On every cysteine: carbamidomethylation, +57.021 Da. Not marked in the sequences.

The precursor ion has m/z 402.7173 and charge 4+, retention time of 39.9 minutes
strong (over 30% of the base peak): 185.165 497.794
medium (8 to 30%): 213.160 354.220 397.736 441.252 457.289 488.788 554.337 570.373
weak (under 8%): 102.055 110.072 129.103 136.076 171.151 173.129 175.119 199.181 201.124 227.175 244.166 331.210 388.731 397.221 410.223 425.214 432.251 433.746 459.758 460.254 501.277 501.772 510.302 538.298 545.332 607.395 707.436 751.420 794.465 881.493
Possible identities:
1. KEVHPVEVTEEGVR | 90%
PTMs: none
Formula: C69H114N20O24
Matched intensity: 9%
Bond coverage: 5 of 13
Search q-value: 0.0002
Measured neutral mass: 1606.840 Da
Assignments: imm E = 102.055, y3 = 331.210, b7^2 = 410.223, y4 = 460.254, y1 = 175.119, imm H = 110.072, b9-H2O^2 = 501.277, b8^2 = 459.758, b9-NH3^2 = 501.772
Another precursor seems to contribute: VILSSHLGRPK, 3+, precursor 402.92. Ions: b2 = 213.160, y2 = 244.166, y4 = 457.289, y5 = 570.373, y6 = 707.436, y7 = 794.465, y8 = 881.493

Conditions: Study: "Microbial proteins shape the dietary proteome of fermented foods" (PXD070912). Recorded for this sample: material: tempeh; extract: SDS lysate, S-Trap tryptic peptides. The digest was prepared with trypsin. Peptides were fragmented with HCD and the spectra were recorded on Orbitrap Exploris 480.